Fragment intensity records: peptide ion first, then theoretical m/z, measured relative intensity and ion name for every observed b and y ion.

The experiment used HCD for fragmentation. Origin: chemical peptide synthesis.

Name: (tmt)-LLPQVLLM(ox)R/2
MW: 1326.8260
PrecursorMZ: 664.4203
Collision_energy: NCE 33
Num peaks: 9
175.119 36 y1
343.254 82 b1
456.338 100 b2
681.450 14 b4
780.518 18 b5
872.502 27 y7
893.602 14 b6
985.586 9 y8
1006.686 9 b7

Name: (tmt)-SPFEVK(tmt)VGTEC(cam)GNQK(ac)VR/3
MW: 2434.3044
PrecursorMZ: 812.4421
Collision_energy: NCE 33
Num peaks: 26
175.119 53 y1
317.202 100 b1
561.323 5 b3
572.352 7 y4
573.850 58 b6^2+
623.384 42 b7^2+
651.895 15 b8^2+
690.366 25 b4
702.419 9 b9^2+
743.416 11 y6
766.940 26 b10^2+
789.434 16 b5
823.946 21 y12^2+
846.955 12 b11^2+
873.480 24 y13^2+
903.447 17 y7
932.487 14 b13^2+
938.001 8 y14^2+
996.517 14 b14^2+
1011.536 7 y15^2+
1032.489 7 y8
1060.062 74 y16^2+
1081.569 13 b15^2+
1131.104 25 b16^2+
1190.558 35 y10
1289.627 17 y11

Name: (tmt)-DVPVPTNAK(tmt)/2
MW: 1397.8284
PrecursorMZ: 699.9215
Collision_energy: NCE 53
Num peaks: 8
345.197 100 b1
376.276 8 y1
444.266 12 b2
447.313 4 y2
541.318 6 b3
561.356 2 y3
662.403 1 y4
759.456 2 y5

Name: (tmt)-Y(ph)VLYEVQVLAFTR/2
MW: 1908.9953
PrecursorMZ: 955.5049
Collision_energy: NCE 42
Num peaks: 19
175.119 59 y1
276.167 11 y2
423.235 15 y3
473.200 100 b1
494.272 14 y4
572.268 47 b2
607.356 20 y5
685.352 67 b3
706.425 8 y6
834.483 9 y7
848.416 41 b4
933.552 29 y8
977.458 72 b5
1062.594 16 y9
1076.527 29 b6
1204.585 19 b7
1225.658 26 y10
1338.742 25 y11
1437.810 17 y12